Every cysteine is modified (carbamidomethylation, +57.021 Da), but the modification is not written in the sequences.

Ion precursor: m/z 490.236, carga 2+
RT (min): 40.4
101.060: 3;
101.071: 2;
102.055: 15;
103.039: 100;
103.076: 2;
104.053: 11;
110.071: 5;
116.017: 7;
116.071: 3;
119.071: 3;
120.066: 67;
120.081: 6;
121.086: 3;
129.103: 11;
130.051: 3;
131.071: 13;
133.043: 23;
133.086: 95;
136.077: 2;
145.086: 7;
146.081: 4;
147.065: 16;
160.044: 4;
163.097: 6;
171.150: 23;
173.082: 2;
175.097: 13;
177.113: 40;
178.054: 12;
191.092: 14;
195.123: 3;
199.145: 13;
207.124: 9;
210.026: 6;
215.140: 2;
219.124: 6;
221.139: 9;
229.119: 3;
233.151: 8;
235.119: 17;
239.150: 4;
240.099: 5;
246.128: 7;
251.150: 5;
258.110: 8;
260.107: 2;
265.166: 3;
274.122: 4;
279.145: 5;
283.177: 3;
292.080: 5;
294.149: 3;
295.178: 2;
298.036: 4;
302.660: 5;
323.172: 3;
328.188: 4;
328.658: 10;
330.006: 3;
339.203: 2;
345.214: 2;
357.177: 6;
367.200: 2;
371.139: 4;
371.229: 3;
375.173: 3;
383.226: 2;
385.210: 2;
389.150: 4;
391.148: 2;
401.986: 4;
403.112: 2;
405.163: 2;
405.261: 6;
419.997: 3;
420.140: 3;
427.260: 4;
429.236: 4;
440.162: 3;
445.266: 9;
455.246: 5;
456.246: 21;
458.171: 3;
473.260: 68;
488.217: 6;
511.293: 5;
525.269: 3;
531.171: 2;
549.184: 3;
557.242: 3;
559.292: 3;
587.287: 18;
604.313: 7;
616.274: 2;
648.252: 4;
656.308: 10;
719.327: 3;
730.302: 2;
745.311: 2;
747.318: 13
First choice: VVEQMCIT (99%)
Modified residues: only the fixed ones | Formula: C40H70N10O14S2 | Theoretical neutral mass: 978.4514 Da | Intensity explained: 28% | Protein's organism: Homo sapiens
Fragment annotation: 101.071 (immonium Q), 102.055 (y(1)-H2O), 104.053 (immonium M), 120.066 (y(1)), 133.043 (immonium C(cam)), 171.150 (a(2)), 199.145 (b(2)), 215.140 (y(2)-H2O), 233.151 (y(2)), 328.188 (b(3)), 357.177 (internal VEQ), 371.139 (internal EQM-H2O), 375.173 (y(3)-H2O), 389.150 (internal EQM), 405.163 (internal MCI), 420.140 (internal QMC), 456.246 (b(4)), 488.217 (internal VEQM), 549.184 (internal EQMC), 559.292 (a(5)), 587.287 (b(5)), 719.327 (a(6)), 747.318 (b(6))

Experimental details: The sample was taken from Homo sapiens. The sample: genotype: wild type. Protease digestion: not performed. Recorded on Orbitrap Exploris 480.